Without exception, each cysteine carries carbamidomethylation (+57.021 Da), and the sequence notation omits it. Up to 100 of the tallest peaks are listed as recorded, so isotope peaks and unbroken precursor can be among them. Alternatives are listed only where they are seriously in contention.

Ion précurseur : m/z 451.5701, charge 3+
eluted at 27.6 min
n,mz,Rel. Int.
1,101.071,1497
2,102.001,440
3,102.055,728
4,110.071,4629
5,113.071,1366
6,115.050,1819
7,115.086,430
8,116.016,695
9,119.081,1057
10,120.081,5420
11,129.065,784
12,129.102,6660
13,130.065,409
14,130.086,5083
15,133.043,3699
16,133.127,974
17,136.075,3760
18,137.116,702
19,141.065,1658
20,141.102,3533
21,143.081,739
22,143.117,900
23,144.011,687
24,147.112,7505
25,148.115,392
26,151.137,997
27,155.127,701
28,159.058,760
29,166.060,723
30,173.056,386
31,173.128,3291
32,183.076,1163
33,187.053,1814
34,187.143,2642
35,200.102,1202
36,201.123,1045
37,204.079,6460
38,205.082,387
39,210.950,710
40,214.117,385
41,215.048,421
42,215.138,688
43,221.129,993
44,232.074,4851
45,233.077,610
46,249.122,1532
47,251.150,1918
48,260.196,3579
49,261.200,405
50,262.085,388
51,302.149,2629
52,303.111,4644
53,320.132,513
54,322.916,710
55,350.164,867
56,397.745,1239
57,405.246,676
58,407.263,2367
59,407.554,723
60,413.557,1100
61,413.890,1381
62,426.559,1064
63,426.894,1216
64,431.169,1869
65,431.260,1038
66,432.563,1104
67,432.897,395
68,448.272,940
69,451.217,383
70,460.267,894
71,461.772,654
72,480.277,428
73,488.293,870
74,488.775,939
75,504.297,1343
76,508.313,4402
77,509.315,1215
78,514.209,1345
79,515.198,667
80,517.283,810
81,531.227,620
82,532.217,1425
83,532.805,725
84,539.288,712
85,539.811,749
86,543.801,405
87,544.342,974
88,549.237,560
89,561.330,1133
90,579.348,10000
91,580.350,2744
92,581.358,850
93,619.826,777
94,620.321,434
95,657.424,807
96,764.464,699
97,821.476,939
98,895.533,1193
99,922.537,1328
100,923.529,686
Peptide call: [+43.0058]-ACAAQTKATFLK
Confidence: 95%
Mods: carbamylation on the N-terminus
Elemental formula: C58H97N17O18S
Calculated monoisotopic mass: 1351.6918 Da
Mass error: -2.5 ppm
Explained intensity: 45%
Fragment assignments:
579.348 y5
147.112 y1
129.102 y1-H2O
120.081 F immonium
130.086 y1-NH3
303.111 internal CAA
508.313 y4
133.043 C(cam) immonium
260.196 y2
580.350 y5 isotope
407.263 y3
431.169 internal CAAQ
115.050 b1
101.071 Q immonium
413.890 y11+++ isotope
504.297 y9++
509.315 y4 isotope
561.330 y5-H2O
413.557 y11+++
460.267 y8-NH3++
581.358 y5 2nd isotope
619.826 y11++
539.811 y10++
261.200 y2 isotope
148.115 y1 isotope

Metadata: The sample under study is from Homo sapiens. Recorded for this sample: extract: diGly (K-epsilon-GG) ubiquitin remnant enrichment; method: triplex SILAC (light/medium/heavy), basic reversed-phase fractionation, Q Exactive; silac mix: light lenalidomide 1 uM, medium lenalidomide 0.1 uM, heavy DMSO; fraction: 7. Cleavage enzyme: trypsin. The fragments were produced by HCD.